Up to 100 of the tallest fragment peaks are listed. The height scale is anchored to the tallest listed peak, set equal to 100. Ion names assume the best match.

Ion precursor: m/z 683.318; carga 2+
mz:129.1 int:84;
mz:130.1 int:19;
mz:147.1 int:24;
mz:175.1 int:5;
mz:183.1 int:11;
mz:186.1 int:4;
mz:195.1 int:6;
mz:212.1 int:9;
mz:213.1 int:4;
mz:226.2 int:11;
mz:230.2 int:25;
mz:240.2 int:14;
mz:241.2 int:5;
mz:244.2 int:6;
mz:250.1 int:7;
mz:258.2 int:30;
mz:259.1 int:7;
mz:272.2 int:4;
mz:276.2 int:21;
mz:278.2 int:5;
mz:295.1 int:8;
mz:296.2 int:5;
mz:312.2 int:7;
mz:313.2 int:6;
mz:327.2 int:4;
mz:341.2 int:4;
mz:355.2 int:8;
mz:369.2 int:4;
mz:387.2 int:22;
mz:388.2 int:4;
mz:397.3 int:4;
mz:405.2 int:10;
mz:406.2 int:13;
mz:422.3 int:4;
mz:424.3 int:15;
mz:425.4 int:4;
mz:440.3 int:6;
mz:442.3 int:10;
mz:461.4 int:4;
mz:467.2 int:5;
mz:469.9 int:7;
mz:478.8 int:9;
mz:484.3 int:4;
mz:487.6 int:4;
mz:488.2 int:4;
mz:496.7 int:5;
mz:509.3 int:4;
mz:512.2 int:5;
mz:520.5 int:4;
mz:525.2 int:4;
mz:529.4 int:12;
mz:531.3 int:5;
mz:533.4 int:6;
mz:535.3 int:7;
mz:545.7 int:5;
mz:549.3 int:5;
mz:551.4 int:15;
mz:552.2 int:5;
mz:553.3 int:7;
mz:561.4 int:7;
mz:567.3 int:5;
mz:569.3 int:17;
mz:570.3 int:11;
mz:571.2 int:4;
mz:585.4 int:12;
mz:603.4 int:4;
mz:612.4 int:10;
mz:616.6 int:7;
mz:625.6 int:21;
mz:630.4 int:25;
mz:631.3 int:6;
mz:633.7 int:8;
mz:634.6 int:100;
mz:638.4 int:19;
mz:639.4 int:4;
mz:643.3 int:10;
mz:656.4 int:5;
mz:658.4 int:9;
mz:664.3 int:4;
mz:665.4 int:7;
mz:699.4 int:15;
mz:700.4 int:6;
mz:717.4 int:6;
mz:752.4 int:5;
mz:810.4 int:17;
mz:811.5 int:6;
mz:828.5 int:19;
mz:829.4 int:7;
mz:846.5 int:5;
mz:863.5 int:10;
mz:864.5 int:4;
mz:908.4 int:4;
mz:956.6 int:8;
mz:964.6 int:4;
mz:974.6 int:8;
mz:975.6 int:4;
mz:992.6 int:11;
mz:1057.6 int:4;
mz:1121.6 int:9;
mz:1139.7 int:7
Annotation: 634.6 -> parent-H3PO4++; 129.1 -> y1-H2O; 258.2 -> y2-H2O; 147.1 -> y1; 387.2 -> y3-NH3; 276.2 -> y2; 699.4 -> b6-NH3; 551.4 -> y4; 992.6 -> b9-H3PO4; 1121.6 -> b10-H3PO4; 1139.7 -> y10-H3PO4; 533.4 -> y4-H2O; 700.4 -> b6-NH3 13C; 717.4 -> b7-H3PO4; 531.3 -> b5-H2O; 552.2 -> y4 13C; 549.3 -> b5; 388.2 -> y3-NH3 13C; 461.4 -> b4-NH3
Call: KMFAAS[Phospho]VM[Oxidation]KEK
Certainty: 80%
Competing matches: KM[Oxidation]FAAS[Phospho]VMKEK - 20%
Positional isomers that this scan does not fully resolve.
Measured neutral mass: 1364.621 Da

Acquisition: Biological source: Mus musculus. Data acquired on Orbitrap Fusion Lumos. Fragment m/z values are accurate only to about 0.5.